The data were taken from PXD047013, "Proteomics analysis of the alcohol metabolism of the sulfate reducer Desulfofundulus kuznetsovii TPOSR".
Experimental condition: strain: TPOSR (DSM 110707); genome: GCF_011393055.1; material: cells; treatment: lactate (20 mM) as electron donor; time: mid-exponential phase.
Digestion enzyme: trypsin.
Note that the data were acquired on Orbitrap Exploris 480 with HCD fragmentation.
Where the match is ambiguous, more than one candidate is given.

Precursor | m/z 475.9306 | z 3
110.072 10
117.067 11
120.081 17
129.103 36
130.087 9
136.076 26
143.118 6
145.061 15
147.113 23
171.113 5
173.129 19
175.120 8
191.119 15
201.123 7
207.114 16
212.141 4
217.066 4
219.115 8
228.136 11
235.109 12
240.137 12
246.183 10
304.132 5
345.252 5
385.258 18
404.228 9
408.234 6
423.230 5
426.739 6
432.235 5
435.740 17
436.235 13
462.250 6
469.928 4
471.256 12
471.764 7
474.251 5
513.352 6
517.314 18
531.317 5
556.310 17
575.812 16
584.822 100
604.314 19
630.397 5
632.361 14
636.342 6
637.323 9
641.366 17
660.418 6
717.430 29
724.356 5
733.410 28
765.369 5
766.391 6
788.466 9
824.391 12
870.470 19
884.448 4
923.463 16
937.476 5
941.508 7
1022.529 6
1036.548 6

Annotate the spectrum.
584.82 y12++, 129.10 y1-H2O, 733.41 y7, 147.11 y1, 173.13 y3++, 870.47 y8, 435.74 y8++, 641.37 y13++, 556.31 b7, 575.81 y12-H2O++, 145.06 b2, 632.36 y6, 240.14 b3-H2O, 471.26 y9++, 117.07 a2, 228.14 LGG internal, 246.18 y2, 110.07 immonium H, 130.09 y1-NH3, 201.12 SL internal, 941.51 y9, 426.74 y8-H2O++, 143.12 LG-CO internal, 462.25 y9-H2O++, 171.11 LG internal, 345.25 y3, 531.32 y5, 469.93 p-H2O+++

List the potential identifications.
  GSLGGLAHTTGEVVK (0.99)